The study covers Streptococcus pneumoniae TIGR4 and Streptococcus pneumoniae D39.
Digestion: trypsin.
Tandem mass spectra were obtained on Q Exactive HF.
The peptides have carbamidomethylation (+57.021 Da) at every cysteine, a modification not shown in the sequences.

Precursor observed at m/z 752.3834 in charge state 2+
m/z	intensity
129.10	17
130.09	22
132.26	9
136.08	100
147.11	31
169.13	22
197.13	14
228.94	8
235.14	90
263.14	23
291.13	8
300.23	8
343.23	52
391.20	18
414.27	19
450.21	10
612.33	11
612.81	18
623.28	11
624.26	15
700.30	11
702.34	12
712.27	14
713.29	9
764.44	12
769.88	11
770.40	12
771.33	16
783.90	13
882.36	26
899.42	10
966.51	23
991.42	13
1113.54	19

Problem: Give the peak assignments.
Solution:
Imm-Y	136.08
a2	235.14
y3	343.23
y1	147.11
y9	966.51
b2	263.14
y1-NH3	130.09
internal PV-CO	169.13
y4	414.27
y11-NH3++	612.81
b3	391.20
y1-H2O	129.10
internal PV	197.13
b8	991.42
y7	764.44

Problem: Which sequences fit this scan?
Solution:
#1 YVQFSDHNVAPVK - 99%